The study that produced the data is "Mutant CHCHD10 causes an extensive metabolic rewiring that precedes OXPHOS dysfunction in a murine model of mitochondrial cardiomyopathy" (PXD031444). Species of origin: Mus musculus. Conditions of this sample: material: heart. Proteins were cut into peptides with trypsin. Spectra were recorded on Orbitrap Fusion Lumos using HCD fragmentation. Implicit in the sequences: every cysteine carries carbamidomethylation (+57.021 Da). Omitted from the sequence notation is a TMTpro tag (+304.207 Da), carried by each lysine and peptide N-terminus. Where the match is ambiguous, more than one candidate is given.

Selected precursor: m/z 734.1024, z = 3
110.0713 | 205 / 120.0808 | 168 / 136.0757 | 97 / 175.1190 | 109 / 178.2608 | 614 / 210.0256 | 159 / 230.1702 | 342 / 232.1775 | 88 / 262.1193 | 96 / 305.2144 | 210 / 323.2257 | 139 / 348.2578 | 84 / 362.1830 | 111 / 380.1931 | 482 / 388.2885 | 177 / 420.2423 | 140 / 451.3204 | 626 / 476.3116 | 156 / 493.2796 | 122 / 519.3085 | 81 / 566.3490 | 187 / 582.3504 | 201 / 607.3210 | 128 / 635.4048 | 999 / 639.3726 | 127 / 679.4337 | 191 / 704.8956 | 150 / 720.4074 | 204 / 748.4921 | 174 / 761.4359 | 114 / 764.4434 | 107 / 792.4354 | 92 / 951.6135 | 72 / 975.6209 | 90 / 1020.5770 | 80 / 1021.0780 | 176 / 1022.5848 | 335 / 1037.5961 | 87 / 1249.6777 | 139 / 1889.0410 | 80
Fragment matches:
  451.32 y1
  305.21 cleaved tag
  582.35 b5^2+
  679.43 y3
  566.35 y2
  476.31 b3^2+
  704.90 b7^2+
  420.24 b1
  1249.68 y8
  639.37 b6^2+
  761.44 b8^2+
  1037.60 y6
  519.31 b2
  1020.58 y6-NH3
  951.61 b3
Suggested sequence: DVKPDNMLLDK
Match confidence: confident
Mods: only the fixed ones
Chemical formula: C79[13C]21H169N17[15N]6O28S
Matched intensity: 32%
Backbone bonds with an ion: 9 of 10
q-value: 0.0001
Observed mass: 2199.285 Da
Residues the ladder does not order: P4-D5